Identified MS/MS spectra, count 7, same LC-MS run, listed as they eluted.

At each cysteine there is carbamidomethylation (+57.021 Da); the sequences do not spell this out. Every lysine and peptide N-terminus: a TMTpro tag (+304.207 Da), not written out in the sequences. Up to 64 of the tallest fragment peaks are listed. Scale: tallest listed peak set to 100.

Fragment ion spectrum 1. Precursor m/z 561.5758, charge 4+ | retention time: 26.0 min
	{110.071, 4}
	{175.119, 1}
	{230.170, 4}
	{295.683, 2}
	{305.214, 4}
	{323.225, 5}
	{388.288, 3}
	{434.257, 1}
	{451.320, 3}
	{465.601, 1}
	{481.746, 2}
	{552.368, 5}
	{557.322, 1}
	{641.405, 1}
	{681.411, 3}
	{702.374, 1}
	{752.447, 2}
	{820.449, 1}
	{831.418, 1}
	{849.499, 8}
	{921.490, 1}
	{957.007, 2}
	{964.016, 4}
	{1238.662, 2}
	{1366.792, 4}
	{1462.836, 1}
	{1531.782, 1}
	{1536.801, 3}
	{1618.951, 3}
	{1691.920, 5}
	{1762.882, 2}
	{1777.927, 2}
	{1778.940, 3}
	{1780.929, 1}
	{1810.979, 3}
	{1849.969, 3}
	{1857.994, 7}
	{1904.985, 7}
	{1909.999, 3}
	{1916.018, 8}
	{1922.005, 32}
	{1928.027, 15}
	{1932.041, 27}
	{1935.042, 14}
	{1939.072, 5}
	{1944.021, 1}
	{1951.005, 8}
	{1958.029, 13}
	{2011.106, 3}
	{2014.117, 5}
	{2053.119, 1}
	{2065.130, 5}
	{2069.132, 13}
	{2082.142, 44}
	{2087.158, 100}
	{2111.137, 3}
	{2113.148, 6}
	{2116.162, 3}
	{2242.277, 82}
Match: EREENKPAETK [0.90]
Modifications: only the fixed ones
Chemical formula: C78[13C]21H166N20[15N]6O31
Theoretical neutral mass: 2242.2739 Da
Cleavages seen: 8 of 10
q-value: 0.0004
From protein: LIM domain and actin-binding protein 1 (Lima1, F1LR10)
Labelled peaks:
	{110.071, 4} unassigned
	{175.119, 1} unassigned
	{230.170, 4} unassigned
	{295.683, 2} b2²⁺
	{305.214, 4} whole tag
	{323.225, 5} unassigned
	{388.288, 3} unassigned
	{434.257, 1} b1
	{451.320, 3} y1
	{465.601, 1} b6³⁺
	{481.746, 2} b5²⁺
	{552.368, 5} y2
	{557.322, 1} p-NH3⁴⁺
	{641.405, 1} y6²⁺
	{681.411, 3} y3
	{702.374, 1} b3-NH3
	{752.447, 2} y4
	{820.449, 1} unassigned
	{831.418, 1} b4-NH3
	{849.499, 8} y5
	{921.490, 1} unassigned
	{957.007, 2} unassigned
	{964.016, 4} unassigned
	{1238.662, 2} unassigned
	{1366.792, 4} unassigned
	{1462.836, 1} unassigned
	{1531.782, 1} unassigned
	{1536.801, 3} unassigned
	{1618.951, 3} unassigned
	{1691.920, 5} b9
	{1762.882, 2} unassigned
	{1777.927, 2} unassigned
	{1778.940, 3} unassigned
	{1780.929, 1} unassigned
	{1810.979, 3} unassigned
	{1849.969, 3} unassigned
	{1857.994, 7} unassigned
	{1904.985, 7} unassigned
	{1909.999, 3} unassigned
	{1916.018, 8} unassigned
	{1922.005, 32} unassigned
	{1928.027, 15} unassigned
	{1932.041, 27} unassigned
	{1935.042, 14} unassigned
	{1939.072, 5} unassigned
	{1944.021, 1} unassigned
	{1951.005, 8} unassigned
	{1958.029, 13} unassigned
	{2011.106, 3} unassigned
	{2014.117, 5} unassigned
	{2053.119, 1} unassigned
	{2065.130, 5} unassigned
	{2069.132, 13} unassigned
	{2082.142, 44} unassigned
	{2087.158, 100} unassigned
	{2111.137, 3} unassigned
	{2113.148, 6} unassigned
	{2116.162, 3} unassigned
	{2242.277, 82} unassigned

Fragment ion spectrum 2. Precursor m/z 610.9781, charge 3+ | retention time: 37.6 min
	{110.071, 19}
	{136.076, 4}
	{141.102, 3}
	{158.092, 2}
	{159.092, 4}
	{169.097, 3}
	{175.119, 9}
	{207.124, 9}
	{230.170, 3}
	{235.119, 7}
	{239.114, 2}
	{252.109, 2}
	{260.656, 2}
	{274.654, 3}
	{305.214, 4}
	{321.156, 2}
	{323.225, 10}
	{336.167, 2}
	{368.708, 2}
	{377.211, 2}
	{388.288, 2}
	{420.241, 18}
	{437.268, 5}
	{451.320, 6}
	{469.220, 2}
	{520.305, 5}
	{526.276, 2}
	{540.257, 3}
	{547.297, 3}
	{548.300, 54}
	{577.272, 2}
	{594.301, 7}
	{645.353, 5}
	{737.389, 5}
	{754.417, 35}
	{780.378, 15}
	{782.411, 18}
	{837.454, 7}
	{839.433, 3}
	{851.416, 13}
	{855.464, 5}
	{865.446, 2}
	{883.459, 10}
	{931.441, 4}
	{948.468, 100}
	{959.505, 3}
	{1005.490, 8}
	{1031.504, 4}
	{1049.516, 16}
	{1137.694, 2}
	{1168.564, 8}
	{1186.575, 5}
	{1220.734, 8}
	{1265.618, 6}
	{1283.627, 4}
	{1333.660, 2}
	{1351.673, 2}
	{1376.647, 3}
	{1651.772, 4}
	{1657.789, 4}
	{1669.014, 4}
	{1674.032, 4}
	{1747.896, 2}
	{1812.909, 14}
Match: DQPHTPAWNAAYR [0.99]
Modifications: only the fixed ones
Chemical formula: C76[13C]7H120N22[15N]2O23
Theoretical neutral mass: 1829.9134 Da
Cleavages seen: 10 of 12
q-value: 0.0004
From protein: Cadherin-2 (Cdh2, Q9Z1Y3)
Labelled peaks:
	{110.071, 19} imm(H)
	{136.076, 4} imm(Y)
	{141.102, 3} int PA-CO
	{158.092, 2} y1-NH3
	{159.092, 4} imm(W)
	{169.097, 3} int PA
	{175.119, 9} y1
	{207.124, 9} int PH-CO
	{230.170, 3} unassigned
	{235.119, 7} int PH
	{239.114, 2} int HT
	{252.109, 2} unassigned
	{260.656, 2} unassigned
	{274.654, 3} unassigned
	{305.214, 4} whole tag
	{321.156, 2} y2-NH3
	{323.225, 10} unassigned
	{336.167, 2} int PHT
	{368.708, 2} unassigned
	{377.211, 2} unassigned
	{388.288, 2} unassigned
	{420.241, 18} b1
	{437.268, 5} unassigned
	{451.320, 6} unassigned
	{469.220, 2} int PAWN
	{520.305, 5} a2
	{526.276, 2} b7²⁺
	{540.257, 3} int PAWNA
	{547.297, 3} unassigned
	{548.300, 54} b2
	{577.272, 2} y5-NH3
	{594.301, 7} y5
	{645.353, 5} b3
	{737.389, 5} unassigned
	{754.417, 35} a4
	{780.378, 15} y6
	{782.411, 18} b4
	{837.454, 7} unassigned
	{839.433, 3} unassigned
	{851.416, 13} y7
	{855.464, 5} a5
	{865.446, 2} b5-H2O
	{883.459, 10} b5
	{931.441, 4} y8-NH3
	{948.468, 100} y8
	{959.505, 3} unassigned
	{1005.490, 8} unassigned
	{1031.504, 4} y9-H2O
	{1049.516, 16} y9
	{1137.694, 2} unassigned
	{1168.564, 8} y10-H2O
	{1186.575, 5} y10
	{1220.734, 8} unassigned
	{1265.618, 6} y11-H2O
	{1283.627, 4} y11
	{1333.660, 2} b9-H2O
	{1351.673, 2} b9
	{1376.647, 3} unassigned
	{1651.772, 4} unassigned
	{1657.789, 4} unassigned
	{1669.014, 4} unassigned
	{1674.032, 4} unassigned
	{1747.896, 2} unassigned
	{1812.909, 14} unassigned

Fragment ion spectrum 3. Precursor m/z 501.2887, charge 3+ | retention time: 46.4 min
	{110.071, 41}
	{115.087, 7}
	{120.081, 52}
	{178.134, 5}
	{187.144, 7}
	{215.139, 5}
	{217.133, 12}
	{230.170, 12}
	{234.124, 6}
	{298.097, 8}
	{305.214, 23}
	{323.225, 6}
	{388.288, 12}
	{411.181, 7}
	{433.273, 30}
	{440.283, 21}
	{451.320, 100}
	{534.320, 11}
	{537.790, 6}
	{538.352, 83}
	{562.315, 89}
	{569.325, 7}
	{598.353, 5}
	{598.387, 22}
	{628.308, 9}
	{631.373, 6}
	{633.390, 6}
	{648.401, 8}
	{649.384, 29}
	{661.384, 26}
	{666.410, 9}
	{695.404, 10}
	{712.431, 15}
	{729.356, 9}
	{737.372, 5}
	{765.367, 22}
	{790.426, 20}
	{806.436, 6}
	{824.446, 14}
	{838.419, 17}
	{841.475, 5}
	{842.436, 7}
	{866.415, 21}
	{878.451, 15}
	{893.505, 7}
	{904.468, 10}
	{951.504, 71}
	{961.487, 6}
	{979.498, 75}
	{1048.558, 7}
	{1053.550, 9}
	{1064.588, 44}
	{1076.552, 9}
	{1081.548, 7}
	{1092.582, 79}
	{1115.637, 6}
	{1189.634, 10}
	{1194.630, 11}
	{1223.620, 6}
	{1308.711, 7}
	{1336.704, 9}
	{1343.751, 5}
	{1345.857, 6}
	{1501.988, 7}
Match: QEVENFK [0.99]
Modifications: only the fixed ones
Chemical formula: C55[13C]14H110N12[15N]4O20
Theoretical neutral mass: 1500.8433 Da
Cleavages seen: 6 of 6
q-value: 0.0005
Labelled peaks:
	{110.071, 41} unassigned
	{115.087, 7} unassigned
	{120.081, 52} imm(F)
	{178.134, 5} unassigned
	{187.144, 7} unassigned
	{215.139, 5} unassigned
	{217.133, 12} unassigned
	{230.170, 12} unassigned
	{234.124, 6} unassigned
	{298.097, 8} unassigned
	{305.214, 23} whole tag
	{323.225, 6} unassigned
	{388.288, 12} unassigned
	{411.181, 7} unassigned
	{433.273, 30} b1
	{440.283, 21} unassigned
	{451.320, 100} y1
	{534.320, 11} a2
	{537.790, 6} unassigned
	{538.352, 83} unassigned
	{562.315, 89} b2
	{569.325, 7} unassigned
	{598.353, 5} unassigned
	{598.387, 22} y2
	{628.308, 9} unassigned
	{631.373, 6} unassigned
	{633.390, 6} a3
	{648.401, 8} unassigned
	{649.384, 29} unassigned
	{661.384, 26} b3
	{666.410, 9} unassigned
	{695.404, 10} y3-NH3
	{712.431, 15} y3
	{729.356, 9} unassigned
	{737.372, 5} unassigned
	{765.367, 22} unassigned
	{790.426, 20} b4
	{806.436, 6} unassigned
	{824.446, 14} y4-NH3
	{838.419, 17} unassigned
	{841.475, 5} y4
	{842.436, 7} unassigned
	{866.415, 21} unassigned
	{878.451, 15} unassigned
	{893.505, 7} unassigned
	{904.468, 10} b5
	{951.504, 71} unassigned
	{961.487, 6} unassigned
	{979.498, 75} unassigned
	{1048.558, 7} unassigned
	{1053.550, 9} unassigned
	{1064.588, 44} unassigned
	{1076.552, 9} unassigned
	{1081.548, 7} unassigned
	{1092.582, 79} unassigned
	{1115.637, 6} unassigned
	{1189.634, 10} unassigned
	{1194.630, 11} unassigned
	{1223.620, 6} unassigned
	{1308.711, 7} unassigned
	{1336.704, 9} unassigned
	{1343.751, 5} unassigned
	{1345.857, 6} unassigned
	{1501.988, 7} unassigned

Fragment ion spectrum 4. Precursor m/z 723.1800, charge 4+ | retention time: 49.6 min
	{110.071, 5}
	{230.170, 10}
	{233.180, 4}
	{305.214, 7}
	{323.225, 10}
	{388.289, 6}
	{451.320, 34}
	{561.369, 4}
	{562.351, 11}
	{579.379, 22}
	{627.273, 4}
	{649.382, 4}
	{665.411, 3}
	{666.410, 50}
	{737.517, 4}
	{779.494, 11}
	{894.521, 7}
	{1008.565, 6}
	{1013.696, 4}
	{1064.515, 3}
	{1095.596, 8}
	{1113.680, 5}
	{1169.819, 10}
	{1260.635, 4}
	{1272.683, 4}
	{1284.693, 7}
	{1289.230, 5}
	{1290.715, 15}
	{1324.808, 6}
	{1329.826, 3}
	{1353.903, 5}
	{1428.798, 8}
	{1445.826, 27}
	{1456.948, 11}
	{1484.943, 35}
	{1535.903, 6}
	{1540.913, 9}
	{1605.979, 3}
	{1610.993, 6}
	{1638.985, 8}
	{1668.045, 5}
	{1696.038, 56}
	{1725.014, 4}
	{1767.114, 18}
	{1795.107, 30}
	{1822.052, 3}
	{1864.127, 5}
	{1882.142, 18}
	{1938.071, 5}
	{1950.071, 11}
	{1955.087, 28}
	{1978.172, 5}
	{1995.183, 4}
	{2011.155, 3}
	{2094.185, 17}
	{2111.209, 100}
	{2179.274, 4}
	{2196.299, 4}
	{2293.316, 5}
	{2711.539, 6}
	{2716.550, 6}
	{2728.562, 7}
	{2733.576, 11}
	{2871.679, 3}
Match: KKPSMPNVSNDLSQK [0.99]
Modifications: only the fixed ones
Chemical formula: C102[13C]28H221N25[15N]8O36S
Theoretical neutral mass: 2888.6900 Da
Cleavages seen: 12 of 14
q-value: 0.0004
Labelled peaks:
	{110.071, 5} unassigned
	{230.170, 10} unassigned
	{233.180, 4} unassigned
	{305.214, 7} whole tag
	{323.225, 10} unassigned
	{388.289, 6} unassigned
	{451.320, 34} y1
	{561.369, 4} y2-H2O
	{562.351, 11} y2-NH3
	{579.379, 22} y2
	{627.273, 4} int PNVSND
	{649.382, 4} y3-NH3
	{665.411, 3} unassigned
	{666.410, 50} y3
	{737.517, 4} b1
	{779.494, 11} y4
	{894.521, 7} y5
	{1008.565, 6} y6
	{1013.696, 4} unassigned
	{1064.515, 3} unassigned
	{1095.596, 8} y7
	{1113.680, 5} unassigned
	{1169.819, 10} b2
	{1260.635, 4} unassigned
	{1272.683, 4} unassigned
	{1284.693, 7} unassigned
	{1289.230, 5} unassigned
	{1290.715, 15} unassigned
	{1324.808, 6} unassigned
	{1329.826, 3} unassigned
	{1353.903, 5} b4
	{1428.798, 8} unassigned
	{1445.826, 27} unassigned
	{1456.948, 11} a5
	{1484.943, 35} b5
	{1535.903, 6} unassigned
	{1540.913, 9} unassigned
	{1605.979, 3} unassigned
	{1610.993, 6} unassigned
	{1638.985, 8} unassigned
	{1668.045, 5} a7
	{1696.038, 56} b7
	{1725.014, 4} unassigned
	{1767.114, 18} a8
	{1795.107, 30} b8
	{1822.052, 3} unassigned
	{1864.127, 5} b9-H2O
	{1882.142, 18} b9
	{1938.071, 5} unassigned
	{1950.071, 11} unassigned
	{1955.087, 28} unassigned
	{1978.172, 5} b10-H2O
	{1995.183, 4} unassigned
	{2011.155, 3} unassigned
	{2094.185, 17} b11-NH3
	{2111.209, 100} b11
	{2179.274, 4} unassigned
	{2196.299, 4} unassigned
	{2293.316, 5} b13-H2O
	{2711.539, 6} unassigned
	{2716.550, 6} unassigned
	{2728.562, 7} unassigned
	{2733.576, 11} unassigned
	{2871.679, 3} unassigned

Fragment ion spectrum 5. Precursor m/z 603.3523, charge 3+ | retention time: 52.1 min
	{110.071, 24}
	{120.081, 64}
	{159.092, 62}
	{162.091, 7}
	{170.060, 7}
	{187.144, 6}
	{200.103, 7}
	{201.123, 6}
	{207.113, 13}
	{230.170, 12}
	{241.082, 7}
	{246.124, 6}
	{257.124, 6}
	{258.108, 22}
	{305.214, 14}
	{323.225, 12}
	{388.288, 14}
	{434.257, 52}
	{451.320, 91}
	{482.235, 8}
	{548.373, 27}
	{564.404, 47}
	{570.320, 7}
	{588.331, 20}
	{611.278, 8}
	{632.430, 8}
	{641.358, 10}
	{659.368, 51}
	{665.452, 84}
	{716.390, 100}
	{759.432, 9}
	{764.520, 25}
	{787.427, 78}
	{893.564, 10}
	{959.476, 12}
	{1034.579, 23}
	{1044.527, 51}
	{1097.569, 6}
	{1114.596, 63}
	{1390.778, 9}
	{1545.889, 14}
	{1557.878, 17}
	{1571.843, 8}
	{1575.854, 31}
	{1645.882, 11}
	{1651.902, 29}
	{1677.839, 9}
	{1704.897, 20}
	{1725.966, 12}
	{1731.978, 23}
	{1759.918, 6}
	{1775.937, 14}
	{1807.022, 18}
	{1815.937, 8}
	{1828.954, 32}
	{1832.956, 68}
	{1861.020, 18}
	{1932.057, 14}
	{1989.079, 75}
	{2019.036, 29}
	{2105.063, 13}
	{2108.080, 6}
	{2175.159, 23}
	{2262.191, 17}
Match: EPGAGAQEVTLK [0.99]
Modifications: only the fixed ones
Chemical formula: C67[13C]14H136N16[15N]4O25
Theoretical neutral mass: 1807.0337 Da
Cleavages seen: 10 of 11
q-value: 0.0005
From protein: Family with sequence similarity 171, member A1 (Fam171a1, A0A8I6AEW7)
Labelled peaks:
	{110.071, 24} unassigned
	{120.081, 64} unassigned
	{159.092, 62} unassigned
	{162.091, 7} unassigned
	{170.060, 7} unassigned
	{187.144, 6} unassigned
	{200.103, 7} int AGA
	{201.123, 6} unassigned
	{207.113, 13} unassigned
	{230.170, 12} unassigned
	{241.082, 7} unassigned
	{246.124, 6} unassigned
	{257.124, 6} int GAQ
	{258.108, 22} unassigned
	{305.214, 14} whole tag
	{323.225, 12} unassigned
	{388.288, 14} unassigned
	{434.257, 52} b1
	{451.320, 91} y1
	{482.235, 8} int PGAGAQ
	{548.373, 27} unassigned
	{564.404, 47} y2
	{570.320, 7} b3-H2O
	{588.331, 20} b3
	{611.278, 8} unassigned
	{632.430, 8} unassigned
	{641.358, 10} b4-H2O
	{659.368, 51} b4
	{665.452, 84} y3
	{716.390, 100} b5
	{759.432, 9} a6
	{764.520, 25} y4
	{787.427, 78} b6
	{893.564, 10} y5
	{959.476, 12} unassigned
	{1034.579, 23} unassigned
	{1044.527, 51} b8
	{1097.569, 6} unassigned
	{1114.596, 63} unassigned
	{1390.778, 9} unassigned
	{1545.889, 14} unassigned
	{1557.878, 17} unassigned
	{1571.843, 8} unassigned
	{1575.854, 31} unassigned
	{1645.882, 11} unassigned
	{1651.902, 29} unassigned
	{1677.839, 9} unassigned
	{1704.897, 20} unassigned
	{1725.966, 12} unassigned
	{1731.978, 23} unassigned
	{1759.918, 6} unassigned
	{1775.937, 14} unassigned
	{1807.022, 18} unassigned
	{1815.937, 8} unassigned
	{1828.954, 32} unassigned
	{1832.956, 68} unassigned
	{1861.020, 18} unassigned
	{1932.057, 14} unassigned
	{1989.079, 75} unassigned
	{2019.036, 29} unassigned
	{2105.063, 13} unassigned
	{2108.080, 6} unassigned
	{2175.159, 23} unassigned
	{2262.191, 17} unassigned

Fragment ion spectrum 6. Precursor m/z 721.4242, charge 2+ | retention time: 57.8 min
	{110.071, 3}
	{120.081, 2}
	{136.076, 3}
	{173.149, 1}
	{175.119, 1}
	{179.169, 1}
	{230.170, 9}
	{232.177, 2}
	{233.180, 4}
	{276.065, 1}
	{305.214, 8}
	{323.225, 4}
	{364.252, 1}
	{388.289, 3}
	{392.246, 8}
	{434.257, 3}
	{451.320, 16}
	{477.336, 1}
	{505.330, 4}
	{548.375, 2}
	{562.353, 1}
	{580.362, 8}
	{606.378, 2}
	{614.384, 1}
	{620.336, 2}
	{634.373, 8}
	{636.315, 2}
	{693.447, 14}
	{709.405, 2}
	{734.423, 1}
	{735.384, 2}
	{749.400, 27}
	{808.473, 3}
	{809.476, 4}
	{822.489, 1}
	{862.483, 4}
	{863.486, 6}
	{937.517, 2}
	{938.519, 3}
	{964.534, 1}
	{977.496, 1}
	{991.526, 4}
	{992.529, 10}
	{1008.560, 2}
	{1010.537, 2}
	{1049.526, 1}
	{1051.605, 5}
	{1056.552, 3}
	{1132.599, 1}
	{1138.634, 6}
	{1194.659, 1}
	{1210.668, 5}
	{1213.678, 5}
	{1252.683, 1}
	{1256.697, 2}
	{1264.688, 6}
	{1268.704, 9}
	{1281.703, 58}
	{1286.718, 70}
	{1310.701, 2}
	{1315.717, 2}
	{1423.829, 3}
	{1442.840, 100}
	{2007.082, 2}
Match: SLEDLEK [0.90] or SIEDIEK [0.10]
Mass alone cannot separate the I and L versions.
Modifications: only the fixed ones
Chemical formula: C51[13C]14H110N10[15N]4O21
Theoretical neutral mass: 1440.8321 Da
Cleavages seen: 6 of 6
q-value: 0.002
Labelled peaks, assuming the first:
	{110.071, 3} unassigned
	{120.081, 2} unassigned
	{136.076, 3} unassigned
	{173.149, 1} unassigned
	{175.119, 1} unassigned
	{179.169, 1} unassigned
	{230.170, 9} unassigned
	{232.177, 2} unassigned
	{233.180, 4} unassigned
	{276.065, 1} unassigned
	{305.214, 8} whole tag
	{323.225, 4} unassigned
	{364.252, 1} a1
	{388.289, 3} unassigned
	{392.246, 8} b1
	{434.257, 3} unassigned
	{451.320, 16} y1
	{477.336, 1} a2
	{505.330, 4} b2
	{548.375, 2} unassigned
	{562.353, 1} y2-H2O
	{580.362, 8} y2
	{606.378, 2} a3
	{614.384, 1} unassigned
	{620.336, 2} unassigned
	{634.373, 8} b3
	{636.315, 2} unassigned
	{693.447, 14} y3
	{709.405, 2} unassigned
	{734.423, 1} unassigned
	{735.384, 2} unassigned
	{749.400, 27} b4
	{808.473, 3} y4
	{809.476, 4} unassigned
	{822.489, 1} unassigned
	{862.483, 4} b5
	{863.486, 6} unassigned
	{937.517, 2} y5
	{938.519, 3} unassigned
	{964.534, 1} unassigned
	{977.496, 1} unassigned
	{991.526, 4} b6
	{992.529, 10} unassigned
	{1008.560, 2} unassigned
	{1010.537, 2} unassigned
	{1049.526, 1} unassigned
	{1051.605, 5} unassigned
	{1056.552, 3} unassigned
	{1132.599, 1} unassigned
	{1138.634, 6} unassigned
	{1194.659, 1} unassigned
	{1210.668, 5} unassigned
	{1213.678, 5} unassigned
	{1252.683, 1} unassigned
	{1256.697, 2} unassigned
	{1264.688, 6} unassigned
	{1268.704, 9} unassigned
	{1281.703, 58} unassigned
	{1286.718, 70} unassigned
	{1310.701, 2} unassigned
	{1315.717, 2} unassigned
	{1423.829, 3} unassigned
	{1442.840, 100} unassigned
	{2007.082, 2} unassigned

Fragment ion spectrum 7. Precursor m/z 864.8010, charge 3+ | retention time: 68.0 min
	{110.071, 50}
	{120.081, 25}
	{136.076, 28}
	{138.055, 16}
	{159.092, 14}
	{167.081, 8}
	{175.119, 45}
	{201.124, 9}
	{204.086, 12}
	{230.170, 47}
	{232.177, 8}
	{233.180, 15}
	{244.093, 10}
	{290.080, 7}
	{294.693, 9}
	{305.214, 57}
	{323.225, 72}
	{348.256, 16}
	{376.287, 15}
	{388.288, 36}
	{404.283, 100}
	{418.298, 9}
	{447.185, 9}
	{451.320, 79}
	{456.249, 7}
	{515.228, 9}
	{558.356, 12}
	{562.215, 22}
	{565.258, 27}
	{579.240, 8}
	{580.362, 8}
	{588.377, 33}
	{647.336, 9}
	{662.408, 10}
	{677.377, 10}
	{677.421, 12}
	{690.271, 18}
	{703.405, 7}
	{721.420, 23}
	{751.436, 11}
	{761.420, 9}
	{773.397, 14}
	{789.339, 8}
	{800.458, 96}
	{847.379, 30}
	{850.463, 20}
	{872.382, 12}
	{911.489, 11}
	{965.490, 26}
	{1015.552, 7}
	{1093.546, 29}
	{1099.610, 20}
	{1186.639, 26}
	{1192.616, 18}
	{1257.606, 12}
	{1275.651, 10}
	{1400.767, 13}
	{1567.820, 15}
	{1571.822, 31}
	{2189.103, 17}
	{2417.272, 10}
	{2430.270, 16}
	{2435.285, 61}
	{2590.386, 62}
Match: VPGYEDQVTISGLEPDHK [0.99]
Modifications: only the fixed ones
Chemical formula: C103[13C]14H184N24[15N]4O37
Theoretical neutral mass: 2591.3728 Da
Cleavages seen: 13 of 17
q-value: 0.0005
Labelled peaks:
	{110.071, 50} imm(H)
	{120.081, 25} unassigned
	{136.076, 28} imm(Y)
	{138.055, 16} unassigned
	{159.092, 14} unassigned
	{167.081, 8} unassigned
	{175.119, 45} unassigned
	{201.124, 9} int VT
	{204.086, 12} unassigned
	{230.170, 47} unassigned
	{232.177, 8} unassigned
	{233.180, 15} unassigned
	{244.093, 10} int DQ
	{290.080, 7} unassigned
	{294.693, 9} y2²⁺
	{305.214, 57} whole tag
	{323.225, 72} unassigned
	{348.256, 16} unassigned
	{376.287, 15} a1
	{388.288, 36} unassigned
	{404.283, 100} b1
	{418.298, 9} unassigned
	{447.185, 9} int PGYE
	{451.320, 79} y1
	{456.249, 7} y5-H2O²⁺
	{515.228, 9} unassigned
	{558.356, 12} b3
	{562.215, 22} int PGYED
	{565.258, 27} unassigned
	{579.240, 8} unassigned
	{580.362, 8} unassigned
	{588.377, 33} y2
	{647.336, 9} unassigned
	{662.408, 10} unassigned
	{677.377, 10} unassigned
	{677.421, 12} unassigned
	{690.271, 18} int PGYEDQ
	{703.405, 7} y3
	{721.420, 23} b4
	{751.436, 11} unassigned
	{761.420, 9} unassigned
	{773.397, 14} unassigned
	{789.339, 8} unassigned
	{800.458, 96} y4
	{847.379, 30} unassigned
	{850.463, 20} b5
	{872.382, 12} unassigned
	{911.489, 11} y5-H2O
	{965.490, 26} b6
	{1015.552, 7} unassigned
	{1093.546, 29} b7
	{1099.610, 20} y7
	{1186.639, 26} y8
	{1192.616, 18} b8
	{1257.606, 12} unassigned
	{1275.651, 10} b9-H2O
	{1400.767, 13} y10
	{1567.820, 15} unassigned
	{1571.822, 31} unassigned
	{2189.103, 17} y17
	{2417.272, 10} unassigned
	{2430.270, 16} unassigned
	{2435.285, 61} unassigned
	{2590.386, 62} unassigned

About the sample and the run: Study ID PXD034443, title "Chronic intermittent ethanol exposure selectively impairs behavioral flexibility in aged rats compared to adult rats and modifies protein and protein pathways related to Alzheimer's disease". The sample material stems from Rattus norvegicus. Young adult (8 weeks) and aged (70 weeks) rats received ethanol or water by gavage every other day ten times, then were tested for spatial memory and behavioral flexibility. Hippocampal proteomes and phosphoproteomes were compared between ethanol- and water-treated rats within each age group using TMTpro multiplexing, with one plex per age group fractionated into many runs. The digest was prepared with trypsin. Analysis was carried out on Q Exactive HF.